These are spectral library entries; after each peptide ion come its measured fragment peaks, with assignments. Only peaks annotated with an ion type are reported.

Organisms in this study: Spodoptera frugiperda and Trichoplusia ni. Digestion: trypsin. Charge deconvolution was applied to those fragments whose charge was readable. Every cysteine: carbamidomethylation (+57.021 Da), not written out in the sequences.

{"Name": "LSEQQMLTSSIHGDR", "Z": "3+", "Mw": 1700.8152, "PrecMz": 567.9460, "mz": [110.072, 173.129, 175.119, 201.123, 484.227, 684.341, 771.374, 872.424, 985.506], "intensity": [50, 30, 73, 24, 49, 22, 45, 100, 42], "annotation": ["H immonium", "a2", "y1", "b2", "y4", "y6", "y7", "y8", "y9"]}
Certainty: 99%

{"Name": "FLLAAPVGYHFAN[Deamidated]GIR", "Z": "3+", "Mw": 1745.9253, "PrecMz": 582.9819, "mz": [110.071, 120.081, 136.076, 141.102, 157.134, 169.097, 169.134, 175.119, 185.129, 197.128, 199.180, 227.175, 233.165, 261.160, 345.224, 460.253, 531.287, 651.830, 678.358, 815.417, 1035.499, 1134.574, 1231.622], "intensity": [11, 100, 11, 12, 10, 9, 16, 15, 18, 9, 7, 7, 59, 35, 51, 13, 10, 6, 16, 32, 39, 16, 51], "annotation": ["H immonium", "F immonium", "Y immonium", "AP-CO internal", "LA-CO internal", "AP internal", "PV-CO internal", "y1", "LA internal", "PV internal", "LL-CO internal", "LL internal", "a2", "b2", "y3", "y4", "y5", "y12^2+", "y6", "y7", "y9", "y10", "y11"]}
Certainty: 99%

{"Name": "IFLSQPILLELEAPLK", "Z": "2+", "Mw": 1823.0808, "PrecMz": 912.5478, "mz": [120.081, 129.102, 130.086, 147.113, 173.128, 183.149, 201.123, 211.144, 216.098, 233.165, 243.133, 261.160, 311.172, 324.228, 329.181, 348.192, 356.218, 357.249, 374.244, 428.288, 437.312, 461.276, 557.331, 566.354, 670.415, 679.434, 1235.762, 1450.849], "intensity": [39, 12, 7, 12, 5, 15, 13, 14, 12, 67, 5, 100, 15, 14, 17, 5, 5, 28, 12, 21, 6, 5, 7, 14, 9, 11, 59, 10], "annotation": ["F immonium", "y1-H2O", "y1-NH3", "y1", "LS-CO internal", "PI-CO internal", "LS internal", "PI internal", "SQ internal", "a2", "LE internal", "b2", "LSQ-H2O internal", "PIL internal", "LSQ internal", "FLS internal", "LLE internal", "y3", "b3", "y4", "PILL internal", "b4", "y5", "PILLE internal", "y6", "PILLEL internal", "y11", "y13"]}
Certainty: 99%

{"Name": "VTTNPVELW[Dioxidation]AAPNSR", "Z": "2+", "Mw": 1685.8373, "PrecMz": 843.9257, "mz": [169.134, 173.129, 175.119, 183.113, 188.103, 197.129, 198.088, 201.123, 212.103, 216.098, 284.161, 299.135, 311.172, 326.171, 398.205, 439.256, 456.221, 473.247, 496.239, 544.285, 615.321, 816.363, 833.389, 946.473, 1057.502, 1075.517, 1174.587, 1253.627, 1271.638, 1385.680, 1486.733], "intensity": [28, 19, 11, 13, 5, 17, 6, 24, 7, 15, 16, 5, 5, 21, 6, 6, 13, 52, 5, 24, 24, 26, 30, 43, 9, 57, 18, 10, 100, 10, 6], "annotation": ["PV-CO internal", "a2", "y1", "b2-H2O", "TN-CO internal", "PV internal", "TN-H2O internal", "b2", "NP internal", "TN internal", "b3-H2O", "PNS internal", "NPV internal", "PVE internal", "b4-H2O", "PVEL internal", "y4-NH3", "y4", "b5-NH3", "y5", "y6", "y7-NH3", "y7", "y8", "y9-H2O", "y9", "y10", "y11-H2O", "y11", "y12", "y13"]}
Certainty: 90%

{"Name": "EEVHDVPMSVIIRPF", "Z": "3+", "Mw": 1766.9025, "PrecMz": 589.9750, "mz": [110.072, 120.081, 159.112, 169.133, 187.108, 197.128, 253.094, 263.139, 352.160, 383.276, 419.239, 532.325, 592.236, 610.248, 645.408, 681.318, 691.303, 709.314, 744.475, 831.507], "intensity": [58, 88, 18, 18, 13, 22, 17, 29, 13, 17, 18, 84, 33, 48, 100, 17, 41, 81, 23, 56], "annotation": ["H immonium", "F immonium", "SV-CO internal", "VP-CO internal", "SV internal", "VP internal", "HD internal", "y2", "VHD internal", "IIR internal", "y3", "y4", "b5-H2O", "b5", "y5", "a6", "b6-H2O", "b6", "y6", "y7"]}
Certainty: 99%

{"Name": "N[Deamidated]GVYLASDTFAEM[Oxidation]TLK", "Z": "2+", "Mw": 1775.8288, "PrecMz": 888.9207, "mz": [120.081, 129.102, 136.076, 147.113, 173.056, 197.128, 215.139, 235.143, 244.129, 249.160, 263.139, 272.124, 277.155, 407.192, 435.186, 444.282, 508.281, 637.324, 644.359, 708.360, 892.482, 956.473, 1007.502, 1094.536, 1158.537, 1165.572, 1229.575, 1278.654, 1342.655], "intensity": [19, 19, 100, 20, 12, 17, 23, 12, 44, 45, 15, 94, 32, 40, 36, 17, 19, 13, 14, 18, 16, 17, 15, 46, 31, 56, 43, 27, 14], "annotation": ["F immonium", "y1-H2O", "Y immonium", "y1", "b2", "TL-H2O internal", "TL internal", "VY-CO internal", "a3", "YL-CO internal", "VY internal", "b3", "YL internal", "a4", "b4", "y4-CH4SO", "y4", "y5", "y6-CH4SO", "y6", "y8-CH4SO", "y8", "y9-CH4SO", "y10-CH4SO", "y10", "y11-CH4SO", "y11", "y12-CH4SO", "y12"]}
Certainty: 98%